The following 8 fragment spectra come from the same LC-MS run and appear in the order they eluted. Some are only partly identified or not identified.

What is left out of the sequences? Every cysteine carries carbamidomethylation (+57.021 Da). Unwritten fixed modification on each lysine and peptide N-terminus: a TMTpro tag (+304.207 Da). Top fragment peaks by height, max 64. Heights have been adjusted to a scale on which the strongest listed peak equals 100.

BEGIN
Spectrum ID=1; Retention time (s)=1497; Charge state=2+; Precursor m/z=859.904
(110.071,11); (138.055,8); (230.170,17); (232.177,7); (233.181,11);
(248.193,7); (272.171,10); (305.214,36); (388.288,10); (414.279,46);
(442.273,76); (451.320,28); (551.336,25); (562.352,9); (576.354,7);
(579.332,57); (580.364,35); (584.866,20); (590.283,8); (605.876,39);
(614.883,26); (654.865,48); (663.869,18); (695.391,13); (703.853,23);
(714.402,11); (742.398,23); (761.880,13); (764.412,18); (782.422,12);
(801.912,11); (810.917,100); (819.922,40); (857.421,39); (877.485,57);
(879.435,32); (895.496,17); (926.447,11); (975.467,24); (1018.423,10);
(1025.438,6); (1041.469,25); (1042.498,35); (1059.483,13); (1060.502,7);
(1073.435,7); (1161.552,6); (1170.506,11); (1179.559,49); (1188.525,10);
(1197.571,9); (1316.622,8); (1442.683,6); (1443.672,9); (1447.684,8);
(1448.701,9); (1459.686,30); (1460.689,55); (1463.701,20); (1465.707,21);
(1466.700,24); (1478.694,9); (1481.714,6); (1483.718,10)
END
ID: HHYDS[+79.9663]DEK (confident, 99%)
Molecular formula: C59[13C]14H110N15[15N]4O26P
Theoretical neutral mass: 1717.7958 Da
Source protein: ATP-dependent RNA helicase DDX50 (DDX50, Q9BQ39)
Neutral mass: 1717.793 Da
Stretches of unproven order: none
Fragment assignments:
* 810.917 = prec-H3PO4^2+
* 442.273 = b1
* 579.332 = b2
* 1179.559 = y7-H3PO4
* 414.279 = a1
* 857.421 = b4
* 305.214 = cleaved tag
* 580.364 = y2
* 1042.498 = y6-H3PO4
* 879.435 = y5-H3PO4
* 451.320 = y1
* 1041.469 = b6-H3PO4
* 551.336 = a2
* 742.398 = b3
* 764.412 = y4-H3PO4
* 695.391 = y3
* 1170.506 = b7-H3PO4
* 110.071 = immonium H
* 926.447 = b5-H3PO4
* 714.402 = a3
* 562.352 = y2-H2O
* 590.283 = y7-H3PO4^2+

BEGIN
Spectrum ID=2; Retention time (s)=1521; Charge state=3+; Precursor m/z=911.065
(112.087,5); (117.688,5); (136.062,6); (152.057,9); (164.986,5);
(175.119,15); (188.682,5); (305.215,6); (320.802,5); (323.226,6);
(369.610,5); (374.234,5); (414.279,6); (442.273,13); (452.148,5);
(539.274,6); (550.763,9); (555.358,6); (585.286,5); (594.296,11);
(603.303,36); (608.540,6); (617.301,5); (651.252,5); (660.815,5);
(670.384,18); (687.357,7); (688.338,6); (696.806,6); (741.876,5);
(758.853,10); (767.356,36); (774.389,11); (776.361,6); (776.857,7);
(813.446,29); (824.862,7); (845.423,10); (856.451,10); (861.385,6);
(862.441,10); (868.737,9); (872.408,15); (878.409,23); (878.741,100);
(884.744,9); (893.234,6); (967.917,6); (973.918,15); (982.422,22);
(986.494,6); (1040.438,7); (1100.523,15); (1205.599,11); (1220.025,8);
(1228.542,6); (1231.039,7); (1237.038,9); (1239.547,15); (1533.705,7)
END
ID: HLDGEEDGSS[+79.9663]DQSQASGTTGGRR (possible, 50%); or HLDGEEDGS[+79.9663]SDQSQASGTTGGRR (possible, 45%)
Source protein: Melanoma-associated antigen D2 (MAGED2, Q9UNF1)
Neutral mass: 2730.173 Da
Fragment assignments for the first candidate:
* 603.303 = y12^2+
* 767.356 = y16-H3PO4^2+
* 878.409 = prec-H3PO4^3+
* 982.422 = y20-H3PO4^2+
* 670.384 = b3
* 1100.523 = b7
* 175.119 = y1
* 442.273 = b1
* 774.389 = y8-NH3
* 594.296 = y12-H2O^2+
* 1205.599 = y12
* 862.441 = y9
* 845.423 = y9-NH3
* 856.451 = b5
* 550.763 = b7^2+
* 824.862 = y17-H3PO4^2+
* 1533.705 = y16-H3PO4
* 687.357 = y7-NH3
* 414.279 = a1
* 539.274 = y11^2+
* 305.215 = cleaved tag
* 555.358 = b2
* 660.815 = y13^2+
* 112.087 = immonium R-NH3

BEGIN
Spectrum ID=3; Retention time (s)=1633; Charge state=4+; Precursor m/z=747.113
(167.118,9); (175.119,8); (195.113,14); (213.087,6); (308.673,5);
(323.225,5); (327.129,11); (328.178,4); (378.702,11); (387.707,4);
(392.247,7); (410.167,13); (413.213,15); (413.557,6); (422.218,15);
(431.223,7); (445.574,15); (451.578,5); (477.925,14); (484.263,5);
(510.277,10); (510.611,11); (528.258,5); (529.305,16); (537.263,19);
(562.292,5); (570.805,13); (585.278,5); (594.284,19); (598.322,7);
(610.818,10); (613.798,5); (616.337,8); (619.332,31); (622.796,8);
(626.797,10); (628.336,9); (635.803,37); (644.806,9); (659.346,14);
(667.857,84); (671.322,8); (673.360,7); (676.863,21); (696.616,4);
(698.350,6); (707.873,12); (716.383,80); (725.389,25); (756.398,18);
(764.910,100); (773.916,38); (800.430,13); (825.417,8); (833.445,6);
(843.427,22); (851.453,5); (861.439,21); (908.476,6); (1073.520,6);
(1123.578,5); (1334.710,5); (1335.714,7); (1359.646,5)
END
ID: SHSGTSPDNTAPPPPPPRPQPS[+79.9663]HSR (possible, 50%); or SHSGTSPDNTAPPPPPPRPQPSHS[+79.9663]R (possible, 50%)
Source protein: RalBP1-associated Eps domain-containing protein 1 (REPS1, Q96D71)
Neutral mass: 2984.423 Da
Fragment assignments for the first candidate:
* 764.910 = y14-H3PO4^2+
* 667.857 = y12-H3PO4^2+
* 716.383 = y13-H3PO4^2+
* 635.803 = b10-H2O^2+
* 619.332 = y11-H3PO4^2+
* 843.427 = b6-H2O
* 861.439 = b6
* 537.263 = b8^2+
* 594.284 = b9^2+
* 756.398 = b5-H2O
* 529.305 = b2
* 422.218 = b6-H2O^2+
* 195.113 = int. PP
* 800.430 = y15-H3PO4^2+
* 570.805 = y10-H3PO4^2+
* 378.702 = b5-H2O^2+
* 327.129 = int. PDN
* 644.806 = b10^2+
* 167.118 = int. PP-CO
* 616.337 = b3
* 175.119 = y1
* 671.322 = b11-H2O^2+
* 673.360 = b4
* 431.223 = b6^2+
* 1335.714 = y12-H3PO4 iso1
* 392.247 = b1
* 598.322 = b3-H2O
* 833.445 = a6
* 213.087 = int. PD
* 1073.520 = b8
* 585.278 = b9-H2O^2+
* 1359.646 = b11
* 1334.710 = y12-H3PO4
* 308.673 = b3^2+
* 528.258 = b8-H2O^2+
* 387.707 = b5^2+
* 328.178 = b4-H2O^2+

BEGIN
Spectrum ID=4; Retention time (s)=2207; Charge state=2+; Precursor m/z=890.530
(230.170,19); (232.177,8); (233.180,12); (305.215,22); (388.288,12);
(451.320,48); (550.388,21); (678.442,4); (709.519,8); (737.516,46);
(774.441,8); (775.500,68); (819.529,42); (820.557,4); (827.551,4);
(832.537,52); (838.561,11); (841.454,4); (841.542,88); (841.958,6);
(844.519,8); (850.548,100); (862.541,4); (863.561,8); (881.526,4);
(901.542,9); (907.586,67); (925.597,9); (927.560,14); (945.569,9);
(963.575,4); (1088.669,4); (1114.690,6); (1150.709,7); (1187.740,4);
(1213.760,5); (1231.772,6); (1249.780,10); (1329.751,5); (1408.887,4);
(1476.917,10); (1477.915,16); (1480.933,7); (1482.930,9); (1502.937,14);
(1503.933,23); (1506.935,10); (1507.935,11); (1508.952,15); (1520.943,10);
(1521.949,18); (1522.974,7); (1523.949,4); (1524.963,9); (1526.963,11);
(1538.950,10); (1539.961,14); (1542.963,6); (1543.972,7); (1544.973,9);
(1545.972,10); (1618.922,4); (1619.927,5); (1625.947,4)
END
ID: KTS[+79.9663]PQVK (confident, 99%)
Molecular formula: C58[13C]21H138N13[15N]6O23P
Theoretical neutral mass: 1779.0477 Da
Source protein: Uncharacterized protein NKAPD1 (NKAPD1, Q6ZUT1)
Neutral mass: 1779.045 Da
Stretches of unproven order: none
Fragment assignments:
* 841.542 = prec-H3PO4^2+
* 775.500 = y4
* 907.586 = b3-H3PO4
* 451.320 = y1
* 737.516 = b1
* 305.215 = cleaved tag
* 550.388 = y2
* 838.561 = b2
* 945.569 = y6-H3PO4
* 709.519 = a1
* 844.519 = y5-H3PO4
* 1231.772 = b6-H3PO4
* 1329.751 = b6
* 881.526 = prec-H2O^2+
* 678.442 = y3
* 820.557 = b2-H2O

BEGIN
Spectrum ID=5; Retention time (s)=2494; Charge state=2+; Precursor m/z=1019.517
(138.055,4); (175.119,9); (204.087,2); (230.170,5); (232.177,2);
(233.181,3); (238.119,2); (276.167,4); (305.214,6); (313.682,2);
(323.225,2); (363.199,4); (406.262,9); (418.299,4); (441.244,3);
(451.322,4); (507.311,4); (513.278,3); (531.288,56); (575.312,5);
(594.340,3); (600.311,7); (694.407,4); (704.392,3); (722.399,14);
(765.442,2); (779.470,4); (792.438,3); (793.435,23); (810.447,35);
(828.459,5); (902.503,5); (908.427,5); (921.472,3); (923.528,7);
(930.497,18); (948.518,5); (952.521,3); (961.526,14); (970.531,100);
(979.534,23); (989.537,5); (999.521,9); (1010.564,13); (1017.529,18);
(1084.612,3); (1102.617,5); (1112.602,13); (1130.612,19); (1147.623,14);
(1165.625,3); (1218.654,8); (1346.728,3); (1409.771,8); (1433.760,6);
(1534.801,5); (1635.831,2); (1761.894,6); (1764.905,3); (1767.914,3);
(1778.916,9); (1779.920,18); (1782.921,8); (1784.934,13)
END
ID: TTSQAHSLPLS[+79.9663]PASTR (confident, 99%)
Molecular formula: C77[13C]7H142N23[15N]2O31P
Theoretical neutral mass: 2037.0217 Da
Source protein: Nuclear factor NF-kappa-B p105 subunit (NFKB1, P19838)
Neutral mass: 2037.019 Da
Stretches of unproven order: P9-S11, P12-A13
Fragment assignments:
* 970.531 = prec-H3PO4^2+
* 531.288 = y5
* 810.447 = y8-H3PO4
* 793.435 = b5
* 1130.612 = b8
* 1017.529 = b7
* 930.497 = b6
* 722.399 = b4
* 1147.623 = y11-H3PO4
* 1112.602 = b8-H2O
* 1010.564 = y10-H3PO4
* 406.262 = b1
* 999.521 = b7-H2O
* 175.119 = y1
* 1218.654 = y12-H3PO4
* 1409.771 = b11-H3PO4
* 923.528 = y9-H3PO4
* 600.311 = y6-H3PO4
* 305.214 = cleaved tag
* 1433.760 = y14-H3PO4
* 1534.801 = y15-H3PO4
* 1102.617 = a8
* 902.503 = a6
* 908.427 = y8
* 989.537 = a7
* 363.199 = y3
* 276.167 = y2
* 507.311 = b2
* 694.407 = a4
* 704.392 = b4-H2O
* 594.340 = b3
* 1346.728 = y13-H3PO4
* 513.278 = y5-H2O
* 765.442 = a5

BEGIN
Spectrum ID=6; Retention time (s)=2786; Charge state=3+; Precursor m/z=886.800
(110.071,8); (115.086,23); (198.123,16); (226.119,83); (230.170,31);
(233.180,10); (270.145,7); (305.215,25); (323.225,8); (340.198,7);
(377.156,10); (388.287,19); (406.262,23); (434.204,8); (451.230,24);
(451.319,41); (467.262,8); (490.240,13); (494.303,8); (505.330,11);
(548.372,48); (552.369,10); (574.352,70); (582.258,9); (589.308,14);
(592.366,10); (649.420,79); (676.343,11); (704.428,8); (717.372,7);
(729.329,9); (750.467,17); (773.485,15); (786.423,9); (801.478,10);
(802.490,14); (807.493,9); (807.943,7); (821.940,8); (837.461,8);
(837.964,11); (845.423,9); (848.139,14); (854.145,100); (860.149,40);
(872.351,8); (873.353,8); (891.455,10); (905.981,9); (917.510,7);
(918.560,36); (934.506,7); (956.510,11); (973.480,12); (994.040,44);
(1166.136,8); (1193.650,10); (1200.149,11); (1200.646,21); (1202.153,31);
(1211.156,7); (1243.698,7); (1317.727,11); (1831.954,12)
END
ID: TVS[+79.9663]PSTIRDGPSSAPATPTK (likely, 80%); or TVSPS[+79.9663]TIRDGPSSAPATPTK (unlikely, 5%)
Source protein: Deubiquitinating protein VCPIP1 (VCPIP1, Q96JH7)
Neutral mass: 2657.378 Da
Fragment assignments for the first candidate:
* 854.145 = prec-H3PO4^3+
* 649.420 = y3
* 574.352 = b3-H3PO4
* 994.040 = y17^2+
* 451.319 = y1
* 918.560 = y6
* 305.215 = cleaved tag
* 406.262 = b1
* 750.467 = y4
* 505.330 = b2
* 956.510 = b17-H3PO4^2+
* 1317.727 = y11
* 552.369 = y2
* 905.981 = b16-H3PO4^2+
* 786.423 = b13-H3PO4^2+
* 821.940 = b14-H3PO4^2+
* 1243.698 = b9-H3PO4
* 270.145 = int. PAT

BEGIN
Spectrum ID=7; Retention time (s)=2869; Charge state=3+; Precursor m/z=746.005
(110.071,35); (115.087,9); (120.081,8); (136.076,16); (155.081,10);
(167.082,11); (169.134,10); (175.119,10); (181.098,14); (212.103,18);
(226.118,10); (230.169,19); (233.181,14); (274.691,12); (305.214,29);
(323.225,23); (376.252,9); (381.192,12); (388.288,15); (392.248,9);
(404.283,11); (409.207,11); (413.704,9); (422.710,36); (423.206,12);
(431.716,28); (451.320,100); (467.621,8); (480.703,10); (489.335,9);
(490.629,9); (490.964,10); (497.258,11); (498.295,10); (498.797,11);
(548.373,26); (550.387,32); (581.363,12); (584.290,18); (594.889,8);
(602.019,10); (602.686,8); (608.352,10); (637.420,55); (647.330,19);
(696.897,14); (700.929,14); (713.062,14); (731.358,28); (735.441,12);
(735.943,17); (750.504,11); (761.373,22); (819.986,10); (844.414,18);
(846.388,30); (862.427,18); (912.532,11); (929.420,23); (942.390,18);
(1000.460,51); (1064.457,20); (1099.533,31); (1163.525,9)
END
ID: SAS[+79.9663]DNTLVAM[+15.9949]DFSGHAGR (probable, 95%); or S[+79.9663]ASDNTLVAM[+15.9949]DFSGHAGR (unlikely, 5%)
Molecular formula: C83[13C]7H144N25[15N]2O35PS
Theoretical neutral mass: 2234.9952 Da
Source protein: Growth factor receptor-bound protein 7 (GRB7, Q14451)
Neutral mass: 2234.993 Da
Stretches of unproven order: A2-L7, A9-M10, G14-G17
Fragment assignments for the first candidate:
* 1000.460 = y10-CH4SO
* 110.071 = immonium H
* 1099.533 = y11-CH4SO
* 846.388 = y8
* 305.214 = cleaved tag
* 731.358 = y7
* 929.420 = y9-CH4SO
* 761.373 = b5-H3PO4
* 1064.457 = y10
* 647.330 = b4-H3PO4
* 862.427 = b6-H3PO4
* 942.390 = b6-H2O
* 584.290 = y6
* 423.206 = y4-NH3
* 497.258 = y5
* 175.119 = y1
* 392.248 = b1
* 1163.525 = y11
* 120.081 = immonium F

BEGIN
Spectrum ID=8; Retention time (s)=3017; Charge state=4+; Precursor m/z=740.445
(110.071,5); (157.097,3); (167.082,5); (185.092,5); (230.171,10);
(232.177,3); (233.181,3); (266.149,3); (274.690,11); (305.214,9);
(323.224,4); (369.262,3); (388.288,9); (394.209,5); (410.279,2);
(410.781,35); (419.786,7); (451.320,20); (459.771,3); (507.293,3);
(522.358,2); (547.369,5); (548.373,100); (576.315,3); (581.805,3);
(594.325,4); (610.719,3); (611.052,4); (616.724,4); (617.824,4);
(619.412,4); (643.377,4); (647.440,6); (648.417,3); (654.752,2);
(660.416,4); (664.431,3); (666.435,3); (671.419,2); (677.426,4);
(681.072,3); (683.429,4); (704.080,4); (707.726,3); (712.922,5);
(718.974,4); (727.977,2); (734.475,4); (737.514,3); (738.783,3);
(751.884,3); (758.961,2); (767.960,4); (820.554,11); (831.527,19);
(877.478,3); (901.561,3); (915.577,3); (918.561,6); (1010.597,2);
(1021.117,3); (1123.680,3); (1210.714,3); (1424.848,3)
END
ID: KT[+79.9663]PSKPPAQLSPSVPK (confident, 99%)
Molecular formula: C107[13C]28H229N24[15N]8O37P
Theoretical neutral mass: 2957.7461 Da
Source protein: DNA repair protein XRCC1 (XRCC1, P18887)
Neutral mass: 2957.751 Da
Stretches of unproven order: P3-K5, P6-Q9
Fragment assignments:
* 548.373 = y2
* 410.781 = b2-H3PO4^2+
* 451.320 = y1
* 831.527 = y5
* 274.690 = y2^2+
* 820.554 = b2-H3PO4
* 305.214 = cleaved tag
* 647.440 = y3
* 918.561 = y6
* 167.082 = int. PS-H2O
* 712.922 = y11^2+
* 185.092 = int. PS
* 394.209 = int. PPAQ
* 734.475 = y4
* 718.974 = b5-H3PO4^2+
* 643.377 = b9^3+
* 594.325 = int. PPAQLS
* 767.960 = b5^2+
* 266.149 = int. PPA
* 737.514 = b1
* 157.097 = int. PS-CO
* 1021.117 = b10^2+
* 369.262 = b1^2+
* 681.072 = b10^3+
* 459.771 = b2^2+
* 915.577 = b9-H3PO4^2+
* 507.293 = int. PPAQL
* 1424.848 = y11
* 758.961 = b5-H2O^2+

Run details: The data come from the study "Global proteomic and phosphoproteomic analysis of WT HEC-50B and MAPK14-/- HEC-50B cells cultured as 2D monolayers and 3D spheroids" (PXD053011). The biological source of the sample is Homo sapiens. Sample details: strain: HEC-50B; material: cells; time: 12 days culture; extract: phosphopeptides (Fe-NTA enrichment); mixed conditions: wild type and MAPK14 knockout, 2D monolayer and 3D spheroid; fraction: 2. Protein cleavage by trypsin. Spectra from Orbitrap Exploris 480, fragmentation method HCD.